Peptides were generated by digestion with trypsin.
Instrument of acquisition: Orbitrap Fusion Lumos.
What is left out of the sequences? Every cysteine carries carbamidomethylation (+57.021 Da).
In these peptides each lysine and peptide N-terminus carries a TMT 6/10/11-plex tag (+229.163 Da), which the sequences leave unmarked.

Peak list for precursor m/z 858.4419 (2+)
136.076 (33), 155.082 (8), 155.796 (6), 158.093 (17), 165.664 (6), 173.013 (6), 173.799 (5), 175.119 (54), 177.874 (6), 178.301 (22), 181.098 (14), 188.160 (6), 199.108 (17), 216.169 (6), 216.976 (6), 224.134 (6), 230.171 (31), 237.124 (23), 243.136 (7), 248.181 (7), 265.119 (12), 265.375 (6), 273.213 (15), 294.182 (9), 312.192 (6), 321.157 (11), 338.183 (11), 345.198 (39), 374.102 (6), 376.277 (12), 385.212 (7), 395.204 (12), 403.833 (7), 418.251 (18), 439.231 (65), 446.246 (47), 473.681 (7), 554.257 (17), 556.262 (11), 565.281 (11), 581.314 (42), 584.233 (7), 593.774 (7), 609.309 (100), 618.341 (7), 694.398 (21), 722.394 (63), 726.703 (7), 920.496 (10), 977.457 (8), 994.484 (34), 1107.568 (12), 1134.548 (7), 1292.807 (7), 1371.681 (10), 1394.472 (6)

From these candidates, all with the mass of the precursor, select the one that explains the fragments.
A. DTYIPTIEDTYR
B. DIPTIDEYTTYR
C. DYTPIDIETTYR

A; DTYIPTIEDTYR. Count the b and y ions that match: 12 for A, 5 for B and 7 for C.

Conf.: confident, 99%
Annotated peaks:
609.309 → b3
439.231 → y3
722.394 → b4
175.119 → y1
446.246 → b2
581.314 → a3
345.198 → b1
994.484 → y8
136.076 → immonium Y
230.171 → intact tag
237.124 → int(TY-CO)
694.398 → a4
418.251 → a2
554.257 → y4
199.108 → int(PT)
158.093 → y1-NH3
181.098 → int(PT-H2O)
265.119 → int(TY)
1107.568 → y9
338.183 → y2
556.262 → int(PTIED)
321.157 → y2-NH3
1371.681 → y11
920.496 → b6
294.182 → int(IPT-H2O)
977.457 → y8-NH3
243.136 → int(IE)
312.192 → int(IPT)